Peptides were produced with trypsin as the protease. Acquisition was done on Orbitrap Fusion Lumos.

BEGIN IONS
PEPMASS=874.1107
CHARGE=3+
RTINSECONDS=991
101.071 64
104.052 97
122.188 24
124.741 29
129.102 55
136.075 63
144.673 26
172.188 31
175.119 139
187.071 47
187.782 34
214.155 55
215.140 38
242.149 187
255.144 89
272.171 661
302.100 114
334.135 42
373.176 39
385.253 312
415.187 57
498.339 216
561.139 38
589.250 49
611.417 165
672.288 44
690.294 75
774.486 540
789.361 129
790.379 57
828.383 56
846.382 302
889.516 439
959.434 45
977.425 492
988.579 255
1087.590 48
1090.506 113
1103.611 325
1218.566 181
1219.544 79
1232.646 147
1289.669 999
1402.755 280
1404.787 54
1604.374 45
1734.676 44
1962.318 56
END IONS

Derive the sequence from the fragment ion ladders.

The precursor at m/z 874.1107 with charge 3+ has a neutral mass of 2619.310 Da.

y series, read from the C-terminus, beginning at water plus a proton (19.018):
y1 175.119: +156.101 = R
y2 272.171: +97.052 = P
y3 385.253: +113.082 = L/I
y4 498.339: +113.086 = L/I
y5 611.417: +113.078 = L/I
y6 774.486: +163.069 = Y
y7 889.516: +115.030 = D
y8 988.579: +99.063 = V
y9 1103.611: +115.032 = D
y10 1232.646: +129.035 = E
y11 1289.669: +57.023 = G
y12 1402.755: +113.086 = L/I
From the last y ion to the intact peptide (MH+): 1217.56 = an unassigned stretch

b ions: N-terminus first, starting mass one proton (1.007):
b 589.250: +588.243 = an unassigned stretch
b 690.294: +101.044 = T
b 789.361: +99.067 = V
b 846.382: +57.021 = G
b 977.425: +131.043 = M
b 1090.506: +113.081 = L/I
b 1218.566: +128.060 = Q

The steps fix [588.243]TVGMLQLGEDVDYLLLPR, where a mass stands for residues that they leave open. Mass does not tell L from I, so L stands for either.

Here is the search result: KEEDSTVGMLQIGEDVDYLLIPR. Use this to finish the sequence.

The gap of 588.243 is KEEDS, calculated 588.239.
Its calculated mass is 2619.310 Da, and the precursor gives 2619.310.

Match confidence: firm
Ion assignments:
y1 175.119
y2 272.171
y3 385.253
y4 498.339
y5 611.417
y6 774.486
y7 889.516
y8 988.579
y9 1103.611
y10 1232.646
y11 1289.669
y12 1402.755
b5 589.250
b6 690.294
b7 789.361
b8 846.382
b9 977.425
b10 1090.506
b11 1218.566
y2-NH3 255.144
b6-H2O 672.288
internal GE 187.071
internal LQ-CO 214.155
internal LQ 242.149
internal GED 302.100
immonium Q 101.071
immonium M 104.052
immonium Y 136.075